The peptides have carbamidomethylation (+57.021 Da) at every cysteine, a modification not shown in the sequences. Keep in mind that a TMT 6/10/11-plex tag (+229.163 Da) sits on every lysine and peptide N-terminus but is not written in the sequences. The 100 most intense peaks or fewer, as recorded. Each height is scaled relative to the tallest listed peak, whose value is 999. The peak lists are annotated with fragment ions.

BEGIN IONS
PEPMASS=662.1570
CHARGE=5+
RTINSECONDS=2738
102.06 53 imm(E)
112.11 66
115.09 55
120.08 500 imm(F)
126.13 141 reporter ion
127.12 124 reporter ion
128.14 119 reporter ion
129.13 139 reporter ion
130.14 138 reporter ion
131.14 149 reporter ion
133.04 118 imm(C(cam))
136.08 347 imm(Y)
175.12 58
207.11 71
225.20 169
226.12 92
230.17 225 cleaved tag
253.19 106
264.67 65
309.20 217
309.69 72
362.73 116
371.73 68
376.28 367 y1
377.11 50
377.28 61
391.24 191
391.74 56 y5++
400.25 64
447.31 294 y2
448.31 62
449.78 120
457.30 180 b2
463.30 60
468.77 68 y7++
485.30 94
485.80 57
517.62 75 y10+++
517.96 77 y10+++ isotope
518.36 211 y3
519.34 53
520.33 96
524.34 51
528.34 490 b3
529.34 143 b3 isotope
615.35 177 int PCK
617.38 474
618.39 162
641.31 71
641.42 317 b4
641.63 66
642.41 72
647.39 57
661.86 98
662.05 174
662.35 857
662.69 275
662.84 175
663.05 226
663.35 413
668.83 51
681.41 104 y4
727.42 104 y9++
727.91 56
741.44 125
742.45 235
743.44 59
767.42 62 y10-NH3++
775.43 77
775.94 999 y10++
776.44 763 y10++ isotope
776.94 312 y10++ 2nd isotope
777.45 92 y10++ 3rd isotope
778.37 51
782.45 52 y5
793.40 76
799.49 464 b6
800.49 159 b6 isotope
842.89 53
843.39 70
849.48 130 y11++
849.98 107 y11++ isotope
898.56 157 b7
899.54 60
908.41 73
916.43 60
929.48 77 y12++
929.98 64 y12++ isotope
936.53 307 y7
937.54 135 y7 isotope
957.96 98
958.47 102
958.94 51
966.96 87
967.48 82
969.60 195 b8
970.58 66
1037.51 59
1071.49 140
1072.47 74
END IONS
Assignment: NIAITGVAYTSECFPCKPGTYAAK - 0.99
Modified residues: only the fixed ones
Elemental formula: C140[13C]12H239N32[15N]3O42S2
Precursor error: +2.7 ppm
Intensity explained: 56%
Bond coverage: 16 of 23
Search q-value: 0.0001
Measured neutral mass: 3305.749 Da
Order not fixed by the main ion series: N1-I2, T5-G6, Y9-E12, C16-K17, P18-G19

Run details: Sample from Rattus norvegicus. Experimental condition: material: adenohypophysis; multiplexed conditions: negative control and GnRH (gonadorelin) treated. Proteolytic enzyme: trypsin. Recorded with HCD fragmentation (instrument: Q Exactive HF).